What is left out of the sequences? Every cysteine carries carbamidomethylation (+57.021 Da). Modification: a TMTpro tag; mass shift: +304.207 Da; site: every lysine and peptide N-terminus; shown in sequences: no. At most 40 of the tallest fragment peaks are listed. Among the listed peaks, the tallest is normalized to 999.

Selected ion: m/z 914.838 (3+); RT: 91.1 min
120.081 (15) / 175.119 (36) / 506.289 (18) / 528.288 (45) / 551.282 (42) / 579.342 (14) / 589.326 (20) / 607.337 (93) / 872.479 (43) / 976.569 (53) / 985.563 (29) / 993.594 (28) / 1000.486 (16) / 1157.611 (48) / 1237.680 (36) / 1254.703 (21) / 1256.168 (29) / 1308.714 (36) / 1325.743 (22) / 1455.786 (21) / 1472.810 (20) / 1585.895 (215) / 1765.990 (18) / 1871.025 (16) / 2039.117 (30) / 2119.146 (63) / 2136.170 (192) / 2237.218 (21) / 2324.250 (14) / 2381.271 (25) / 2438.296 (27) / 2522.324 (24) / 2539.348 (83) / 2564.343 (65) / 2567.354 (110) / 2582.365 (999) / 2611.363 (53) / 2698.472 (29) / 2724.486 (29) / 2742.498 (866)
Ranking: {"GGSTPPALGDLFAGGFPVLRPAGQR": 0.99}
Monoisotopic mass: 2741.4938 Da
Intensity explained: 58%
Bond coverage: 14 of 24
Protein match: WAS/WASL-interacting protein family member 3 (Wipf3, Q9Z0G8)
Protein positions: 92-116
Organism: Rattus norvegicus
Measured neutral mass: 2741.492 Da
Assignments:
m/z 120.081: imm(F)
m/z 175.119: y1
m/z 506.289: b3
m/z 528.288: y5
m/z 551.282: internal-PPALGD
m/z 579.342: a4
m/z 589.326: b4-H2O
m/z 607.337: b4
m/z 872.479: b7
m/z 976.569: y9-NH3
m/z 985.563: b8
m/z 993.594: y9
m/z 1157.611: b10
m/z 1237.680: y12-NH3
m/z 1254.703: y12
m/z 1308.714: y13-NH3
m/z 1325.743: y13
m/z 1455.786: y14-NH3
m/z 1472.810: y14
m/z 1585.895: y15
m/z 1871.025: y18
m/z 2039.117: y20
m/z 2119.146: y21-NH3
m/z 2136.170: y21
m/z 2237.218: y22
m/z 2324.250: y23
m/z 2381.271: y24
m/z 2742.498: precursor

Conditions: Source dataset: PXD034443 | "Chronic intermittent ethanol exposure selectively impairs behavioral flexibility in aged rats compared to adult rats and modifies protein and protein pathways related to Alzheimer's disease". The sample was prepared from Rattus norvegicus. Experimental condition: material: hippocampus; time: aged (70 weeks old at start); tmt mix: ethanol gavage and water gavage rats; fraction: 20. The enzyme used for digestion was trypsin. Instrument for these spectra: Q Exactive HF.